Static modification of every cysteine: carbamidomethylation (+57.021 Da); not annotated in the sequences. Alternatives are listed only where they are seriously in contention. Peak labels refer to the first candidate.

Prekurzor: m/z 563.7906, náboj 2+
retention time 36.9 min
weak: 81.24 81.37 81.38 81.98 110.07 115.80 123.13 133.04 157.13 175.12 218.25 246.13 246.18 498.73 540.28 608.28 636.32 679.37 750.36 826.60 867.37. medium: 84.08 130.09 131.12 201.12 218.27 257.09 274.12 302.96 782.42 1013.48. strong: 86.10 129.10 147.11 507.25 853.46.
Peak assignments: imm(K-NH3) (84.08) | imm(L/I) (86.10) | y1-H2O (129.10) | y1-NH3 (130.09) | imm(C(cam)) (133.04) | y1 (147.11) | a2 (246.13) | y2 (246.18) | b2 (274.12) | y8-NH3 2+ (498.73) | y8 2+ (507.25) | y4 (540.28) | b6 (750.36) | y6 (782.42) | y7 (853.46) | y8 (1013.48)
Best hit: ICANKYMVK
Assignment confidence: secure, 99%
Molecular formula: C49H83N13O13S2 | Error: -0.7 ppm | Bond coverage: 7 of 8

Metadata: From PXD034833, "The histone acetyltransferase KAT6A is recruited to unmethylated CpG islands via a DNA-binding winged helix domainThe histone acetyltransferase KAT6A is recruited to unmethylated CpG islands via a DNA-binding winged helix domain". Source organism: Homo sapiens. Experimental condition: strain: HEK293; material: cells; extract: FLAG immunoprecipitation. Proteins were cut into peptides with trypsin. MS/MS on Q Exactive HF, fragmentation by HCD.